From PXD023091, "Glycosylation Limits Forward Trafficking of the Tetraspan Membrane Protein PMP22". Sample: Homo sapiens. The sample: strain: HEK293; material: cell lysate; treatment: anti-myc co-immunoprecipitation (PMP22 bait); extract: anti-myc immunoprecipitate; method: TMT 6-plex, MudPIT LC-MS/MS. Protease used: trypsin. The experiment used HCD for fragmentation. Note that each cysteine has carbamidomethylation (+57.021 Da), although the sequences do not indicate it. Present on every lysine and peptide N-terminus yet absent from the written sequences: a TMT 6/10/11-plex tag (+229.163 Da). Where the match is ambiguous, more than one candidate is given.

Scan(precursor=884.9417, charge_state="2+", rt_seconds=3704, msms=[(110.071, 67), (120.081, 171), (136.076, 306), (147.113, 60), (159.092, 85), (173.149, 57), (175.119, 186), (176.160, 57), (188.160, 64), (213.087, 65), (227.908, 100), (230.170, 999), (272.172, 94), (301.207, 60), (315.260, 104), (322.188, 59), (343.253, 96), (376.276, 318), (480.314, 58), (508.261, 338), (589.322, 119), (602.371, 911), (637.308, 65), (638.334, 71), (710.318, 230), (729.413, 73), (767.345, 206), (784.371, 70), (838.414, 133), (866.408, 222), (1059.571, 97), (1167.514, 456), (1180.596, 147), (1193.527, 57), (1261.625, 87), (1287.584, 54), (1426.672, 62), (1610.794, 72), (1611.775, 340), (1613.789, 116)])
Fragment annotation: 376.28 y1, 602.37 y3, 1059.57 y7, 1261.63 y9, 508.26 b2, 710.32 b4, 767.35 b5, 866.41 b6, 1167.51 b8, 838.41 a6, 213.09 internal DP, 136.08 imm. Y, 159.09 imm. W, 230.17 cleaved tag
First choice: YDSDGVWDPEK [secure]
Elemental formula: C74[13C]8H119N15[15N]2O26
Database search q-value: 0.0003
Protein: Eukaryotic translation initiation factor 4E transporter (EIF4ENIF1, Q9NRA8)
Organism: Homo sapiens
Stretches of unproven order: Y1-D2, S3-D4, W7-D8, P9-E10